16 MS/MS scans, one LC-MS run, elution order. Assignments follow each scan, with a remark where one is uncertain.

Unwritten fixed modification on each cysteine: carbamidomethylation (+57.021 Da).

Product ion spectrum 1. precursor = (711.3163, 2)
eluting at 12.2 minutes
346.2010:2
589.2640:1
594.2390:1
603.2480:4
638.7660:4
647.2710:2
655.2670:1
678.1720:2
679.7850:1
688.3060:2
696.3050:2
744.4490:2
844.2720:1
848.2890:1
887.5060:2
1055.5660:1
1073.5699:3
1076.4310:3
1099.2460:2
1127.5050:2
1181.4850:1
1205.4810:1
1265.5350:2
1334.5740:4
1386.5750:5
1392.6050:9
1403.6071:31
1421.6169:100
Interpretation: ASHAEELSVVQAK, carrying an iron(III) ion in place of three protons (+52.911 Da) at an undetermined site
Assignment confidence: unlikely, 35%
What each peak is:
  1421.6169 p
  1076.4310 b(10)
  744.4490 y(7)
  678.1720 b(6)
  594.2390 b(11)-NH3²⁺

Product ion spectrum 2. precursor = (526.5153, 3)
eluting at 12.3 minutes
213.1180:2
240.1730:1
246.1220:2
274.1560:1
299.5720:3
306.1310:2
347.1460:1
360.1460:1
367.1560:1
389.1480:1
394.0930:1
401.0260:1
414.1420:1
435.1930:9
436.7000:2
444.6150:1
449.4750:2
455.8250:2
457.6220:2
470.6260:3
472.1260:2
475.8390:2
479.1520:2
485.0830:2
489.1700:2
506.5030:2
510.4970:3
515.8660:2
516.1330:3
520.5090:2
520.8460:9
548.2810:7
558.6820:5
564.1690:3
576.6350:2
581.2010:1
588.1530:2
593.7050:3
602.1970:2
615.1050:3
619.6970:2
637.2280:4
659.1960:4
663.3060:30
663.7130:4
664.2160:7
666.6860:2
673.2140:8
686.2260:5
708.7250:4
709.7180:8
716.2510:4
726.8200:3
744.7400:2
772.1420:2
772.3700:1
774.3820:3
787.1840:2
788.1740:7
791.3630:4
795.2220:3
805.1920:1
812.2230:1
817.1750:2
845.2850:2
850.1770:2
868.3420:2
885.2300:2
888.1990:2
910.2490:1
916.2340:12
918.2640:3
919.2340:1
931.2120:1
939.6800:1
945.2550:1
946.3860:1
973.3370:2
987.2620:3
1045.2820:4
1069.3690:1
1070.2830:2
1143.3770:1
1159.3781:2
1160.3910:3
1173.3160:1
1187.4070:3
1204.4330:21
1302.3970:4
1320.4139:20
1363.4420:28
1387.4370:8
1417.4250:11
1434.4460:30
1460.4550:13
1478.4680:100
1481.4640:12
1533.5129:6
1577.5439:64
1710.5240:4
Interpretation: VDCTEEQDLCQK and an iron(III) ion in place of three protons (+52.911 Da), position not fixed by the fragments
Assignment confidence: probable, 90%
Organism: Periconia digitata
What each peak is:
  1478.4680 y(11)
  1577.5439 p
  663.3060 y(5)
  1363.4420 y(10)
  1460.4550 y(11)-H2O
  520.8460 p-NH3³⁺
  673.2140 y(10)-H2O²⁺
  548.2810 y(4)
  791.3630 y(6)
  593.7050 y(9)-NH3²⁺
  520.5090 p-H2O³⁺
  787.1840 b(6)
  973.3370 y(7)
  389.1480 int DLC

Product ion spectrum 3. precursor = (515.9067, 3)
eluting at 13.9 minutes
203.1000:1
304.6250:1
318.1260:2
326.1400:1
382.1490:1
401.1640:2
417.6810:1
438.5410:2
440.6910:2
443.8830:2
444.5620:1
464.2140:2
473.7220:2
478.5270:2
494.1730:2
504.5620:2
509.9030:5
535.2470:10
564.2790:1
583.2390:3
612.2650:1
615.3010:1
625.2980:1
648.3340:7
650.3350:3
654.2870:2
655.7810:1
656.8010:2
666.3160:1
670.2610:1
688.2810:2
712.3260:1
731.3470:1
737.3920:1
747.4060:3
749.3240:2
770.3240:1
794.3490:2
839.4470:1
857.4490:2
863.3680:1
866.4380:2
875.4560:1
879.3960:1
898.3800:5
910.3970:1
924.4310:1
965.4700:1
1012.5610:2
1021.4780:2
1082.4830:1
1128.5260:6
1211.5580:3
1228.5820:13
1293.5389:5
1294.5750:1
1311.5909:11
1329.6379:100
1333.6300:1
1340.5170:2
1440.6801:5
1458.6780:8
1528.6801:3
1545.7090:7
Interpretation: SETTDHQVLAMDAK
Assignment confidence: confident, 99%
Precursor mass error: -10.2 ppm
Backbone bonds with an ion: 9 of 13
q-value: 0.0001
Organism: Periconia digitata
What each peak is:
  1329.6379 y(12)
  1228.5820 y(11)
  535.2470 y(5)
  1458.6780 y(13)
  1545.7090 p
  648.3340 y(6)
  1440.6801 y(13)-H2O
  509.9030 p-H2O³⁺
  898.3800 b(8)
  747.4060 y(7)
  1211.5580 y(11)-NH3
  656.8010 y(12)-NH3²⁺
  401.1640 b(4)-H2O
  443.8830 y(12)³⁺
  857.4490 y(8)-H2O
  464.2140 y(4)
  318.1260 b(3)
  440.6910 b(8)-H2O²⁺
  1082.4830 b(10)
  655.7810 b(12)-H2O²⁺
  875.4560 y(8)
  564.2790 y(10)²⁺
  203.1000 int TT

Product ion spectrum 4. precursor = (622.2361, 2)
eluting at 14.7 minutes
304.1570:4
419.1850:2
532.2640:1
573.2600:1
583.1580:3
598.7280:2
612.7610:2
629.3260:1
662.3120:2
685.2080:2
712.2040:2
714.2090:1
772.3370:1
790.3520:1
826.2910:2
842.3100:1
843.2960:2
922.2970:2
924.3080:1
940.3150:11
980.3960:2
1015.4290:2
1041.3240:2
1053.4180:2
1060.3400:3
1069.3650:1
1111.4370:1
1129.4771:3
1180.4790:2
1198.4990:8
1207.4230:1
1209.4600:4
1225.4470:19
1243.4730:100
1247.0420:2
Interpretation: ALSEEEIDER and an iron(III) ion in place of three protons (+52.911 Da), position not fixed by the fragments
Assignment confidence: probable, 90%
Organism: Periconia digitata
What each peak is:
  940.3150 b(8)
  304.1570 y(2)
  583.1580 b(5)
  922.2970 b(8)-H2O
  419.1850 y(3)
  712.2040 b(6)
  1041.3240 y(8)-H2O
  532.2640 y(4)
  772.3370 y(6)-H2O
  790.3520 y(6)
  1069.3650 b(9)

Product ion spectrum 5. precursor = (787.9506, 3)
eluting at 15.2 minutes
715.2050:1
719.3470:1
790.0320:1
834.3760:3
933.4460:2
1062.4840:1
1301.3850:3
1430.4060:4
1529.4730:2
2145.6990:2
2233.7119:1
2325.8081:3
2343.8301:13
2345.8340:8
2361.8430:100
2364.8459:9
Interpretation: KADEEEEDDGEEVDDSGLEAK and an iron(III) ion in place of three protons (+52.911 Da), position not fixed by the fragments
Assignment confidence: possible, 40%
What each peak is:
  2361.8430 p
  834.3760 y(8)
  2145.6990 y(19)-NH3
  933.4460 y(9)
  2233.7119 y(20)
  715.2050 b(12)²⁺
  719.3470 y(7)
  1062.4840 y(10)

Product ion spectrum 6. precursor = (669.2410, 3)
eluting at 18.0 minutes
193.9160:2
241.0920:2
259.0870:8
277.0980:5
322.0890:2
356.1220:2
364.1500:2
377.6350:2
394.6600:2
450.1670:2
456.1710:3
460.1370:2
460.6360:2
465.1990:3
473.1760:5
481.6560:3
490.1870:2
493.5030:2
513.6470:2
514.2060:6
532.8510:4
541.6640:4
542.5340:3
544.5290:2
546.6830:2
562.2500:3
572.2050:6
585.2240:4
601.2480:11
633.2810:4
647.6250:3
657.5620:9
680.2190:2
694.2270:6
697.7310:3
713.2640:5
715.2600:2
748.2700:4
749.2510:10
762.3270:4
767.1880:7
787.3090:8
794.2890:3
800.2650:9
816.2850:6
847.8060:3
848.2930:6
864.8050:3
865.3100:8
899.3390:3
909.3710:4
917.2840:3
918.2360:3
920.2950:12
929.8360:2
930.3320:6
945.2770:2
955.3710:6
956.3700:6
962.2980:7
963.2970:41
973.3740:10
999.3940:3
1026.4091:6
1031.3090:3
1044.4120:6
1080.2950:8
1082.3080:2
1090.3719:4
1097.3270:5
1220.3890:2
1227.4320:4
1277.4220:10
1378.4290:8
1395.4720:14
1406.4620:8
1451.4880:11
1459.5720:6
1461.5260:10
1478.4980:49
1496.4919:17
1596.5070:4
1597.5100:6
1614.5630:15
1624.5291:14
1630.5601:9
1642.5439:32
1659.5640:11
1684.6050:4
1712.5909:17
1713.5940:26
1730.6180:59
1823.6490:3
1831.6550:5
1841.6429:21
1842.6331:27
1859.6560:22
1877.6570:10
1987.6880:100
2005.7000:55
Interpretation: QSEQQEGEGAPAETYAEE plus an iron(III) ion in place of three protons (+52.911 Da), site not determined
Assignment confidence: possible, 40%
What each peak is:
  2005.7000 p
  1478.4980 b(14)-NH3
  1842.6331 b(17)-NH3 isotope
  1713.5940 b(16)-NH3 isotope
  1859.6560 y(17)-H2O
  1841.6429 b(17)-NH3
  1712.5909 b(16)-NH3
  601.2480 b(5)
  1877.6570 y(17)
  973.3740 b(9)
  259.0870 y(2)-H2O
  787.3090 b(7)
  962.2980 y(8)
  1044.4120 b(10)
  1026.4091 b(10)-H2O
  956.3700 b(9)-NH3
  955.3710 b(9)-H2O
  713.2640 b(6)-NH3
  277.0980 y(2)
  1090.3719 y(10)
  899.3390 b(8)-NH3
  456.1710 b(4)-NH3

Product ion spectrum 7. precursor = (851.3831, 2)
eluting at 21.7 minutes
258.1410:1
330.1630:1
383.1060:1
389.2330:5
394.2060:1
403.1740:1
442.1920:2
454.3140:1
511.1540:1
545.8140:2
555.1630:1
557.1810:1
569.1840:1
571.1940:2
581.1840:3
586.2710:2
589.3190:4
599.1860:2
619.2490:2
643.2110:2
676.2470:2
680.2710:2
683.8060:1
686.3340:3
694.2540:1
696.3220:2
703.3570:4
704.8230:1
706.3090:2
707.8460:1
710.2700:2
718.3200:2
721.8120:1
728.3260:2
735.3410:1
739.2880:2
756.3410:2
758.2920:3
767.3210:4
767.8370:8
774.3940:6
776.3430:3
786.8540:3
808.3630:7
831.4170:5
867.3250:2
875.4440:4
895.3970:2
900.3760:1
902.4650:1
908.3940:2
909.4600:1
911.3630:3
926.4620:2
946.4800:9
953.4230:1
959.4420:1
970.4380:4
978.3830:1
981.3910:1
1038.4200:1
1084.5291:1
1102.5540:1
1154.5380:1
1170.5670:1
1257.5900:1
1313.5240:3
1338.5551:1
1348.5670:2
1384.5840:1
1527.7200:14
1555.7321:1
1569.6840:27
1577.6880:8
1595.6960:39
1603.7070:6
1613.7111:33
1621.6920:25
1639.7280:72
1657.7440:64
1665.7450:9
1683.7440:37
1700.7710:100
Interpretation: ATTEESLATANAELEK + an aluminium ion in place of three protons (+23.958 Da) (site open)
Assignment confidence: possible, 40%
What each peak is:
  1613.7111 y(15)-NH3
  946.4800 y(9)
  774.3940 y(7)
  389.2330 y(3)
  703.3570 y(6)
  589.3190 y(5)
  875.4440 y(8)
  686.3340 y(6)-NH3
  1313.5240 b(13)
  706.3090 y(13)-NH3²⁺
  643.2110 b(6)
  756.3410 y(14)-H2O²⁺
  981.3910 b(10)-H2O
  258.1410 y(2)-H2O

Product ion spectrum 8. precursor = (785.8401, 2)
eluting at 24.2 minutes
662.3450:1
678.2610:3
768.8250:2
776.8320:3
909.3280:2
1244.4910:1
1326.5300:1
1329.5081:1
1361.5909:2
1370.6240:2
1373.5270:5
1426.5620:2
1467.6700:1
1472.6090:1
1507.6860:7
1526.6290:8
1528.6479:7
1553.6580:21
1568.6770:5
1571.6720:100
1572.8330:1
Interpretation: VVQWLDDSQQATK plus an iron(III) ion in place of three protons (+52.911 Da), site not determined
Assignment confidence: possible, 40%
What each peak is:
  678.2610 y(11)-NH3²⁺
  776.8320 p-H2O²⁺
  909.3280 b(7)
  1244.4910 y(10)
  662.3450 y(6)

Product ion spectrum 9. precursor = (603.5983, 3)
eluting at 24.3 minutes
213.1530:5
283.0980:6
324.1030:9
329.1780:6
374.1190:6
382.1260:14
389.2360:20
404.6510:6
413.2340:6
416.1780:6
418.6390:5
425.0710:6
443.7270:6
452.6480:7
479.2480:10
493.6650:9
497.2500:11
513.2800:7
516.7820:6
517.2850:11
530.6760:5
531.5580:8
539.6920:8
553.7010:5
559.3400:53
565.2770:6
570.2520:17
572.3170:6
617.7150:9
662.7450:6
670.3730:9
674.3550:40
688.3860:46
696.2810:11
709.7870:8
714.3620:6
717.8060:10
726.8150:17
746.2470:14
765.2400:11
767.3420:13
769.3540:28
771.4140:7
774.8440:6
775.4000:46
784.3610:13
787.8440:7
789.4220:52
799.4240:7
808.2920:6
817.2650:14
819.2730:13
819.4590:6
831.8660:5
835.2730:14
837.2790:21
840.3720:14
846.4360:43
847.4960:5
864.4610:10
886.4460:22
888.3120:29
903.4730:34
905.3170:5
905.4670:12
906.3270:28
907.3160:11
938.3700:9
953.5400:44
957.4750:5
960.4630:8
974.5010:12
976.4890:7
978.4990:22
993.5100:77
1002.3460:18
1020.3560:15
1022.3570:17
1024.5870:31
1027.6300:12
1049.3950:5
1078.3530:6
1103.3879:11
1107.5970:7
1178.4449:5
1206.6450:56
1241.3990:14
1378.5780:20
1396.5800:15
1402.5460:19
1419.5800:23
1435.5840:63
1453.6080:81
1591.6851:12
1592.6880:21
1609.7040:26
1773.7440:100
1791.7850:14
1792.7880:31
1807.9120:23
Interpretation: EAGVGPEAAANTEAVIEK, carrying an iron(III) ion in place of three protons (+52.911 Da) at an undetermined site
Assignment confidence: possible, 40%
What each peak is:
  1435.5840 y(14)-NH3
  559.3400 y(5)
  789.4220 y(7)
  688.3860 y(6)
  903.4730 y(8)
  888.3120 b(10)-H2O
  906.3270 b(10)
  886.4460 y(8)-NH3
  1592.6880 y(16)-NH3 isotope
  389.2360 y(3)
  1378.5780 y(13)-NH3
  1402.5460 b(15)-H2O
  1002.3460 b(11)-H2O
  726.8150 y(14)²⁺
  1020.3560 b(11)
  835.2730 b(9)
  817.2650 b(9)-H2O
  840.3720 y(17)²⁺
  767.3420 y(15)-H2O²⁺
  974.5010 y(9)
  1591.6851 y(16)-NH3
  1103.3879 b(12)-H2O
  479.2480 y(9)-NH3²⁺
  717.8060 y(14)-H2O²⁺
  670.3730 y(6)-H2O
  771.4140 y(7)-H2O
  413.2340 int EAVI
  416.1780 int ANTE
  443.7270 y(8)-NH3²⁺
  957.4750 y(9)-NH3
  831.8660 y(17)-NH3²⁺

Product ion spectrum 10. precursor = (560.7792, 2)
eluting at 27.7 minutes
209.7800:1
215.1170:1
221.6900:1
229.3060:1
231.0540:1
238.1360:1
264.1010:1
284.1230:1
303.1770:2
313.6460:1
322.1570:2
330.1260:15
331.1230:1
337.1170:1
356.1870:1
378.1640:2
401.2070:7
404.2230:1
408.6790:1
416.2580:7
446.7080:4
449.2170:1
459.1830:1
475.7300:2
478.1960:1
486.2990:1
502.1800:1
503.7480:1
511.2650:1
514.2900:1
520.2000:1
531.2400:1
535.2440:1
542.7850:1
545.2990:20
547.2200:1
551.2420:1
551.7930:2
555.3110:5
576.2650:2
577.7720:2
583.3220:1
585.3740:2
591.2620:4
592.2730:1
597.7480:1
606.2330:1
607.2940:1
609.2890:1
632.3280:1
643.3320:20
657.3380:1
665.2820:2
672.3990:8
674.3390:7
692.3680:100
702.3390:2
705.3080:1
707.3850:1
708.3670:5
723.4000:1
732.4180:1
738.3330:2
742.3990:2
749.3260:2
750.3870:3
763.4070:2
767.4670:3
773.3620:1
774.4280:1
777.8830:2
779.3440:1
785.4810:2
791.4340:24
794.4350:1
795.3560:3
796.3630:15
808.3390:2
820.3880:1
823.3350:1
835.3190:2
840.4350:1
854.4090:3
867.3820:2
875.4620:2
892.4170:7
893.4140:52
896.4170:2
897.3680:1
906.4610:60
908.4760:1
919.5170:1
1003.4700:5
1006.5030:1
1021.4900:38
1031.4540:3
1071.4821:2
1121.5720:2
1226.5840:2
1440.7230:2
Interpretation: VN[Deamidated]DVFELQR
Assignment confidence: confident, 99%
Precursor mass error: -10.9 ppm
Backbone bonds with an ion: 7 of 8
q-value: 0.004
Organism: Periconia digitata
What each peak is:
  692.3680 y(5)
  906.4610 y(7)
  1021.4900 y(8)
  791.4340 y(6)
  545.2990 y(4)
  330.1260 b(3)
  416.2580 y(3)
  1003.4700 y(8)-H2O
  303.1770 y(2)
  576.2650 b(5)
  705.3080 b(6)

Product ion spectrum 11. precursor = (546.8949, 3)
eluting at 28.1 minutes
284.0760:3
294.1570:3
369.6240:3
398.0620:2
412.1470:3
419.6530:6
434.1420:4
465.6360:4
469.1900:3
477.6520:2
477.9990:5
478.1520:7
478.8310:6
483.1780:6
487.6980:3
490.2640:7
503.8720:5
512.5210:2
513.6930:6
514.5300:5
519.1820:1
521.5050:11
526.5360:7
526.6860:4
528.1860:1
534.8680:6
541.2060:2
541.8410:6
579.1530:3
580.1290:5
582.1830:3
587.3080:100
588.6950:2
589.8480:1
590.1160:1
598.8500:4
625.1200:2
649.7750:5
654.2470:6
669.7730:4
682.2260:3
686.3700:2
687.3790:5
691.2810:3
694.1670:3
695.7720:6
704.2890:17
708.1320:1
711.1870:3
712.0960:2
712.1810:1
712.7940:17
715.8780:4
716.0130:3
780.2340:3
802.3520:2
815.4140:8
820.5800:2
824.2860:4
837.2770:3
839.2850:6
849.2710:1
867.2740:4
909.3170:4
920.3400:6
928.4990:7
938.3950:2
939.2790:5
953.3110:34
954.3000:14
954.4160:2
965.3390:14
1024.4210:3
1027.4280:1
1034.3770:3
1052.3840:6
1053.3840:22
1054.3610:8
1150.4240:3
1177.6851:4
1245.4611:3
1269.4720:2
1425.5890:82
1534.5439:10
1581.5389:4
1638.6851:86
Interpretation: DVEEANIEVPVTDR + an iron(III) ion in place of three protons (+52.911 Da) (site open)
Assignment confidence: possible, 40%
What each peak is:
  587.3080 y(5)
  953.3110 b(8)
  704.2890 y(12)-NH3²⁺
  712.7940 y(12)²⁺
  815.4140 y(7)
  928.4990 y(8)
  490.2640 y(4)
  1052.3840 b(9)
  711.1870 b(6)
  294.1570 y(5)²⁺
  1034.3770 b(9)-H2O
  686.3700 y(6)

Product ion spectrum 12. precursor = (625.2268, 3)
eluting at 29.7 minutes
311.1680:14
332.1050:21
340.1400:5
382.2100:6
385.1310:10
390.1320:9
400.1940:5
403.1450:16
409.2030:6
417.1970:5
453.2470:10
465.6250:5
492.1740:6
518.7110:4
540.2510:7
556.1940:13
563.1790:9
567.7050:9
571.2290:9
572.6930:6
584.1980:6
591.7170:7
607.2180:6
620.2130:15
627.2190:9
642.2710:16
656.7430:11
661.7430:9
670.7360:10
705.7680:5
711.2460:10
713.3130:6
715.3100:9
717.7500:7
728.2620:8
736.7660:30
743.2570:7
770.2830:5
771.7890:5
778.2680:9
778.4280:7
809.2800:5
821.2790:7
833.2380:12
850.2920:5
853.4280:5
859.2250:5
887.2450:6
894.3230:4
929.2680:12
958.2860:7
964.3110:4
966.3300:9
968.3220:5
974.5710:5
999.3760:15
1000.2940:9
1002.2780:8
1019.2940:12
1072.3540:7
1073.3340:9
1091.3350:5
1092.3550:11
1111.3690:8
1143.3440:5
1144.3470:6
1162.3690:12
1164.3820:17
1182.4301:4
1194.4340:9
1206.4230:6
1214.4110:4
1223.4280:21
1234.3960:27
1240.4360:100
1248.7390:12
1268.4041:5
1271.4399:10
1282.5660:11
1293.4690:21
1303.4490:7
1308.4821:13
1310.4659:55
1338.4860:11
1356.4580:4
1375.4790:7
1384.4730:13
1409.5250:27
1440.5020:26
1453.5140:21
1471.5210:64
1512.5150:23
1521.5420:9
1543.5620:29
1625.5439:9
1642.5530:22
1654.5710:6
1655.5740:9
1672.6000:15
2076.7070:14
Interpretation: SDEAPAAAAAGESAMEEVD with an iron(III) ion in place of three protons (+52.911 Da); the site is not settled
Assignment confidence: possible, 40%
What each peak is:
  1471.5210 y(15)
  1234.3960 b(14)-H2O
  1512.5150 b(16)
  1453.5140 y(15)-H2O
  332.1050 b(3)
  403.1450 b(4)
  642.2710 b(7)
  1019.2940 y(9)
  453.2470 int PAAAAA
  385.1310 b(4)-H2O
  390.1320 int MEE
  571.2290 b(6)
  1303.4490 y(13)
  713.3130 b(8)
  1144.3470 y(11)-H2O isotope
  382.2100 int PAAAA
  1143.3440 y(11)-H2O
  1356.4580 y(14)-H2O

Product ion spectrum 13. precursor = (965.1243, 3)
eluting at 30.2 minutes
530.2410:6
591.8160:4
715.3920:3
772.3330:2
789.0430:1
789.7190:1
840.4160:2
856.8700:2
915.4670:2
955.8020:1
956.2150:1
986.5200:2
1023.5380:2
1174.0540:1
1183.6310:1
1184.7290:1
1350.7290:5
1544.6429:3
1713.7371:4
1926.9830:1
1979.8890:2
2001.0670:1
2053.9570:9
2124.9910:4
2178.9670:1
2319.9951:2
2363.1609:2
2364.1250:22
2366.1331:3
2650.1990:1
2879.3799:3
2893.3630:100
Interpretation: VEETAPAAAPVEPVEPAPVAAEPATEAVK with an iron(III) ion in place of three protons (+52.911 Da); the site is not settled
Assignment confidence: possible, 40%
What each peak is:
  2893.3630 p
  2364.1250 y(24)
  2053.9570 y(20)
  530.2410 b(5)
  1350.7290 y(14)
  591.8160 y(12)²⁺
  2124.9910 y(21)
  715.3920 y(7)
  840.4160 b(9)
  986.5200 y(10)
  915.4670 y(9)
  2178.9670 b(22)
  1174.0540 y(24)-NH3²⁺

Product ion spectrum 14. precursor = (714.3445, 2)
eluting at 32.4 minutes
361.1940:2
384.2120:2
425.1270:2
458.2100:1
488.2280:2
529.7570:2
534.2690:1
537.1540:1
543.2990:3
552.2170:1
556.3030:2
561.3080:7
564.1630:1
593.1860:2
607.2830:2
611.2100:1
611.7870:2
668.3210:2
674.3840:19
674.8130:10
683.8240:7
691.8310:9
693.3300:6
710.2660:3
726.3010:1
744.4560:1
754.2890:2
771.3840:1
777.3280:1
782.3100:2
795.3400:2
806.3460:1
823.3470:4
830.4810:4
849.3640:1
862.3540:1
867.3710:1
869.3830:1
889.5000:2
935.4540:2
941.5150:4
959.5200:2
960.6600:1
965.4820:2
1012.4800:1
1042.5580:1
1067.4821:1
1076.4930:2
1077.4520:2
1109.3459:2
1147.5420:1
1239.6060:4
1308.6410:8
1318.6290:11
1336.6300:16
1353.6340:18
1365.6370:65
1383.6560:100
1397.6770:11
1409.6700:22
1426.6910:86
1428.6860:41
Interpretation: TSQQEGVLSLWR + an aluminium ion in place of three protons (+23.958 Da) (site open)
Assignment confidence: possible, 40%
What each peak is:
  674.3840 y(5)
  561.3080 y(4)
  830.4810 y(7)
  1239.6060 y(10)
  543.2990 y(4)-H2O
  965.4820 y(8)-H2O
  361.1940 y(2)
  611.7870 y(10)-NH3²⁺
  754.2890 b(7)
  849.3640 b(8)-H2O
  867.3710 b(8)
  1067.4821 b(10)

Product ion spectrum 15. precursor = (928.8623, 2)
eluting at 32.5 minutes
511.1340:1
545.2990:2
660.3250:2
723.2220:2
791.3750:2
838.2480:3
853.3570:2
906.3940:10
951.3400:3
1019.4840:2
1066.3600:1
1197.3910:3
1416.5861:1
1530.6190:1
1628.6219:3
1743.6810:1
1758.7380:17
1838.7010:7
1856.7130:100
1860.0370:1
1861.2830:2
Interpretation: IDDS[Phospho]PDDIDMDLEQR
Assignment confidence: probable, 90%
Precursor mass error: -4.4 ppm
Backbone bonds with an ion: 8 of 14
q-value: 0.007
Organism: Periconia digitata
What each peak is:
  1856.7130 p
  906.3940 y(7)
  951.3400 b(8)
  1628.6219 y(13)
  1197.3910 b(10)
  838.2480 b(7)
  723.2220 b(6)
  791.3750 y(6)
  1019.4840 y(8)
  545.2990 y(4)
  853.3570 b(8)-H3PO4
  660.3250 y(5)
  1530.6190 y(13)-H3PO4
  1066.3600 b(9)
  511.1340 b(4)

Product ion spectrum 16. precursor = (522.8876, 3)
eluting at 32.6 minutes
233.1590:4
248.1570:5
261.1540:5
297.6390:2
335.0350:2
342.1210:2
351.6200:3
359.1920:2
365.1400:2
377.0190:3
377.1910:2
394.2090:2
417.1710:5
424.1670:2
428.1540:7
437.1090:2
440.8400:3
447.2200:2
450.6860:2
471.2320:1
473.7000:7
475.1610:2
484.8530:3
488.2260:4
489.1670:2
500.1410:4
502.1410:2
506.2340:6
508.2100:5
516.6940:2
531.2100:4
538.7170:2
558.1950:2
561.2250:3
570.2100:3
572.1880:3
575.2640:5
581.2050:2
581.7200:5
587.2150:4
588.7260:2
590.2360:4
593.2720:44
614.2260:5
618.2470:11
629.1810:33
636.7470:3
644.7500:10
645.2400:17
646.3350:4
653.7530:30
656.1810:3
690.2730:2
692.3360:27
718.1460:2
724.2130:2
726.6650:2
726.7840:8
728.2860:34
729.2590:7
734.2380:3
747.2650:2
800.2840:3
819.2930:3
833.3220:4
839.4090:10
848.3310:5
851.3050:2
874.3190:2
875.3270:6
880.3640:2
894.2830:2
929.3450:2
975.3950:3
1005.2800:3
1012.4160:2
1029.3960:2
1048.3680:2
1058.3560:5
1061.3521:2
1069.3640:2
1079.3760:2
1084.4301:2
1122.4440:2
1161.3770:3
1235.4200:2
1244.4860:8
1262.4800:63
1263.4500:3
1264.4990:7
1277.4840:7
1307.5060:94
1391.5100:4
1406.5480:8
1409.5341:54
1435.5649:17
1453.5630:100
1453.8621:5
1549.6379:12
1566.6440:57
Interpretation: LFADEVFVSEETK and an iron(III) ion in place of three protons (+52.911 Da), position not fixed by the fragments
Assignment confidence: probable, 90%
Organism: Periconia digitata
What each peak is:
  1453.5630 y(12)
  1566.6440 p
  593.2720 y(5)
  629.1810 b(5)
  653.7530 y(11)²⁺
  692.3360 y(6)
  1435.5649 y(12)-H2O
  645.2400 y(11)-NH3²⁺
  618.2470 y(10)²⁺
  839.4090 y(7)
  644.7500 y(11)-H2O²⁺
  875.3270 b(7)
  575.2640 y(5)-H2O
  248.1570 y(2)
  500.1410 b(4)
  488.2260 y(4)-H2O
  359.1920 y(3)-H2O

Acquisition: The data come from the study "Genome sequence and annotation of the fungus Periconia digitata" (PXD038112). The sample was taken from Periconia digitata. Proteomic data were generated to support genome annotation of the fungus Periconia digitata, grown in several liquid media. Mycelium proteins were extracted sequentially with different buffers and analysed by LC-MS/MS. Recorded for this sample: strain: Y3 (CNCM I-4278); material: mycelium. Cleaved with trypsin. Instrument = timsTOF Pro.